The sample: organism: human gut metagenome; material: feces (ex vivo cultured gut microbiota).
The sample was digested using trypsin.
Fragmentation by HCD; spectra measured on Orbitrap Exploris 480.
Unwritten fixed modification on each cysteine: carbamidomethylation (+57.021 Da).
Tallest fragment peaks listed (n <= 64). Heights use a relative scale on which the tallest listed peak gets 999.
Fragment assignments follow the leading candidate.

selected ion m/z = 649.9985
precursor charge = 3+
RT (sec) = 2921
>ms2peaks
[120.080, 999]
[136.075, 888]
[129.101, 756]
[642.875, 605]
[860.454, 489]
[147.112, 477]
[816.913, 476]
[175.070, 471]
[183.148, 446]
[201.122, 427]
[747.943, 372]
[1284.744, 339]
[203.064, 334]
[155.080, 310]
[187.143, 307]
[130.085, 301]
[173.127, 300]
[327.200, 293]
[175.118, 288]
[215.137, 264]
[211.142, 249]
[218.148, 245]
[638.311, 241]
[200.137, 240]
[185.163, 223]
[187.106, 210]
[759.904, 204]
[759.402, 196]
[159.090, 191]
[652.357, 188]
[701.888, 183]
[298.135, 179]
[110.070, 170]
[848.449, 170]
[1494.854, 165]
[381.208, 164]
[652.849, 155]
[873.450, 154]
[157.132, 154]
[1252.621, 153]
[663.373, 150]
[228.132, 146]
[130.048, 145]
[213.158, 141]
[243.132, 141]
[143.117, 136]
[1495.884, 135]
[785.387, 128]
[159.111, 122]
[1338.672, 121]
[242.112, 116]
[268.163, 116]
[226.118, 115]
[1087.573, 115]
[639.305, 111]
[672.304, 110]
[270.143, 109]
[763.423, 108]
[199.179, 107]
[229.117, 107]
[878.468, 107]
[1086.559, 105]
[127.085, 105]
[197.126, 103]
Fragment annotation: y1 +K at 147.112 | y2 +A at 218.148 | y3 +Y at 381.208 | y6 +GAE at 638.311 | y8 +PI at 848.449 | y11 2+ +WRL at 652.357 | y12 2+ +V at 701.888 | y13 2+ +D at 759.402 | y14 2+ +D at 816.913 | y15 2+ +L at 873.450 | b2 +DS at 203.064 | y1-H2O at 129.101 | y1-NH3 at 130.085 | y2-H2O at 200.137 | y2-NH3 at 201.122 | b3-H2O at 298.135 | a2 at 175.070 | int PIG at 268.163 | immonium Y at 136.075 | immonium W at 159.090 | y13 2+ isotope at 759.904
Call: DSLDDVWRLPIGAEYAK
Confidence: 99%
Modifications: none; Calculated mass: 1946.9738 Da; Precursor mass error: -0.1 ppm; Share of listed intensity explained: 42%; Cleavages seen: 10 of 16; Observed mass: 1946.974 Da; Order not shown by the fragments: D1-S2, W7-L9, P10-I11, G12-E14